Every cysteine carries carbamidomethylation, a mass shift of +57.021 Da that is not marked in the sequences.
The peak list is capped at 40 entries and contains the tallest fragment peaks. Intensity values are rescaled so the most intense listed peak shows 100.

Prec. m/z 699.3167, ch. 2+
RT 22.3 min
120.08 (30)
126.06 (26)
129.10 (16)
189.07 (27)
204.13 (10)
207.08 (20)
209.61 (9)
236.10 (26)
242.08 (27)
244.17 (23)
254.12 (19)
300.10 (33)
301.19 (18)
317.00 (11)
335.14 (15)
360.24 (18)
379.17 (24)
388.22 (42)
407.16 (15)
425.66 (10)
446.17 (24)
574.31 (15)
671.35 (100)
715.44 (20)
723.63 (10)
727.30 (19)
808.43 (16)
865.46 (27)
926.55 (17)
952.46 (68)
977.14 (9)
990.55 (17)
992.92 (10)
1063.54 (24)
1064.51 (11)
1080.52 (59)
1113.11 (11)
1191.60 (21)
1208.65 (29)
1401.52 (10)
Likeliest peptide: (+42.01)-M(+15.99)QQSGHPWSGPK
Conf.: confident, 99%
Could also be: none close
Mods: acetylation on the N-terminus and oxidation on M1 | Molecular formula: C60H88N18O19S | Calculated mass: 1396.6194 Da | Precursor mass error: -0.4 ppm | Explained intensity: 43% | Backbone bonds with an ion: 6 of 11 | From protein: Peroxisomal bifunctional enzyme (EHHADH, Q08426) | Taxon: Homo sapiens | Order not shown by the fragments: M1-Q2, S4-H6, P7-W8, P11-K12
Interpreted peaks: 671.35 (y6); 952.46 (y9); 1080.52 (y10); 388.22 (y4); 300.10 (b2-H2O); 446.17 (b3); 244.17 (y2); 254.12 (b2-CH4SO); 301.19 (y3); 129.10 (y1-H2O)

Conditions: The material is from Homo sapiens. The sample was digested using trypsin. How were the ions fragmented? By HCD.